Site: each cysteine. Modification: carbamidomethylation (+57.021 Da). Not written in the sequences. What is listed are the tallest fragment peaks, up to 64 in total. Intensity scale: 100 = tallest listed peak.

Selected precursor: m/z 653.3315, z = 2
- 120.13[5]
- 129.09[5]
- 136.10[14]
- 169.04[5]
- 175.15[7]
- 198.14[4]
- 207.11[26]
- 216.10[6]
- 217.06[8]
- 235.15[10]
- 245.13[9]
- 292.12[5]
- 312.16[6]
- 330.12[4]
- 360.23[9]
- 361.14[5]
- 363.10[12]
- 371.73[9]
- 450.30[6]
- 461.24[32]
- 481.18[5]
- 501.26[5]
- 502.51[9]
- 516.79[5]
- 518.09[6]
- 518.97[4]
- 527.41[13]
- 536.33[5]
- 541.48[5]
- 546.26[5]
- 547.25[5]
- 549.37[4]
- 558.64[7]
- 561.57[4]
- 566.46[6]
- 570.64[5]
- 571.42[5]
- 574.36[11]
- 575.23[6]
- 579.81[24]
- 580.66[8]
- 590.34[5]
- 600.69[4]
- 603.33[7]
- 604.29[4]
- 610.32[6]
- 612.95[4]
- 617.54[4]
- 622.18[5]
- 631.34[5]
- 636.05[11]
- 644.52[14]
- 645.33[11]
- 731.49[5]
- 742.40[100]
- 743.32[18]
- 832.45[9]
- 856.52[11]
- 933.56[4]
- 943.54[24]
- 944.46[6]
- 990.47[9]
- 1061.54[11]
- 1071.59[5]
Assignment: FPAGTTQAQASAR
How sure: 0.99
Next best: none
Elemental formula: C55H88N18O19; Calculated mass: 1304.6473 Da; Explained intensity: 18%; Precursor neutral mass: 1304.648 Da; Residues whose order the peaks leave open: A8-A12
Assigned peaks:
175.15  y(1)
603.33  y(6)
731.49  y(7)
832.45  y(8)
933.56  y(9)
990.47  y(10)
1061.54  y(11)
579.81  y(12)^2+
245.13  b(2)
217.06  a(2)
547.25  a(6)
644.52  parent-H2O^2+

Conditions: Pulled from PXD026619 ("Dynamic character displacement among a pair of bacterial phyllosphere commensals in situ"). Species in the dataset: Rhizobium sp. Leaf68 and Sphingomonas sp. Leaf257. For digestion, trypsin was used. Note that the data were acquired on Orbitrap Fusion with HCD fragmentation. Fragments were measured at unit resolution, so match them within 0.5 m/z.